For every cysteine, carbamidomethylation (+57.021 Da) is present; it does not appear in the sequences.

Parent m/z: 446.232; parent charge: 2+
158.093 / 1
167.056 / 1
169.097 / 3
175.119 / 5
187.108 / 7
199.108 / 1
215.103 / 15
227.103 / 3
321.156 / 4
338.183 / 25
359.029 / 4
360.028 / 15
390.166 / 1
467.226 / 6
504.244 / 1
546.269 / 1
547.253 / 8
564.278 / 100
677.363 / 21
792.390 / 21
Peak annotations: 175.119 [y1+ +R], 338.183 [y2+ +Y], 467.226 [y3+ +E], 564.278 [y4+ +P], 677.363 [y5+ +I], 792.390 [y6+ +D], 215.103 [b2+ +VD], 158.093 [y1-NH3+], 321.156 [y2-NH3+], 546.269 [y4-H2O+], 547.253 [y4-NH3+], 187.108 [a2+], 199.108 [internal PE-CO], 227.103 [internal PE], 390.166 [internal PEY]
Rank 1: VDIPEYR (almost certain, 99%)
Chemical formula: C40H62N10O13 | Cleavages seen: 6 of 6 | Stretches of unproven order: none

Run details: The study's record names Spodoptera frugiperda and Trichoplusia ni. Conditions of this sample: strain: High Five; material: cells; extract: tryptic peptides, high pH reversed-phase prefractionated; method: MaxQuant Andromeda peak list, HCD FTMS. The proteins were cleaved with trypsin. Fragment m/z values are singly charged equivalents where a charge could be assigned, and as recorded otherwise.